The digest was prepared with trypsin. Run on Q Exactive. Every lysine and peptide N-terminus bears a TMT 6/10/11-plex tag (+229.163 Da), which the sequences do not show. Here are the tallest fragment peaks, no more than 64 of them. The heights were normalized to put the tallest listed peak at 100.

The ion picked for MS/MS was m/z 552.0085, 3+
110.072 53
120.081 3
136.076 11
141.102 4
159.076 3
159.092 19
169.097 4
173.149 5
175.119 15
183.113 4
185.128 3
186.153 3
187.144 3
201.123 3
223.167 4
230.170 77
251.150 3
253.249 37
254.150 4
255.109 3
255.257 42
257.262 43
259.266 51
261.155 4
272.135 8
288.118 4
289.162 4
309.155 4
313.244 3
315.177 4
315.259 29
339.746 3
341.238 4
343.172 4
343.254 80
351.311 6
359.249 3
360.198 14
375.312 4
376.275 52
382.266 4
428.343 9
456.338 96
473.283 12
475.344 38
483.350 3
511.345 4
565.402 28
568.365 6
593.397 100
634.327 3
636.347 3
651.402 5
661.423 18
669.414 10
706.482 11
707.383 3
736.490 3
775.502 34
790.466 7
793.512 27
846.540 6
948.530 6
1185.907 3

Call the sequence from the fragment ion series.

With a charge of 3+, the precursor at m/z 552.0085 amounts to 1653.004 Da as a neutral molecule.

Here is the y series, read from the C-terminus and starting from water plus a proton (19.018):
y1 376.275: +357.257 = K(+229.16)
y2 475.344: +99.069 = V
y3 661.423: +186.079 = W
y4 790.466: +129.043 = possibly E
y6 948.530: +158.064 = a gap that could be A + S, or G + T
Beyond the last y ion, up to the whole peptide (MH+): 705.48 = a gap of unknown composition

Stepping through the b ions from the N-terminus, beginning from a proton (1.007):
b1 343.254: +342.247 = L/I with the terminal +229.16
b2 456.338: +113.084 = L/I
b3 593.397: +137.059 = H
b4 706.482: +113.085 = L/I
b5 793.512: +87.030 = S

The complement of y 790.466 lies 71.04 from b 793.512: A

From these steps alone: LLHLSA<129.043>WVK. Leu and Ile weigh the same, so both are written L.

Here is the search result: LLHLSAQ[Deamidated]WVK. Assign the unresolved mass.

129.043 Da is Q[Deamidated], whose residues add up to 129.043.
Whole peptide: calculated 1653.002 Da, measured 1653.004.

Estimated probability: 99%
Fragment matches:
  376.28 y1
  475.34 y2
  661.42 y3
  790.47 y4
  948.53 y6
  343.25 b1
  456.34 b2
  593.40 b3
  706.48 b4
  793.51 b5
  359.25 y1-NH3
  775.50 b5-H2O
  846.54 b6-H2O
  315.26 a1
  428.34 a2
  565.40 a3
  159.08 int SA
  183.11 int LS-H2O
  201.12 int LS
  251.15 int LH
  288.12 int SAQ[Deamidated]
  110.07 Imm-H
  159.09 Imm-W
  230.17 intact tag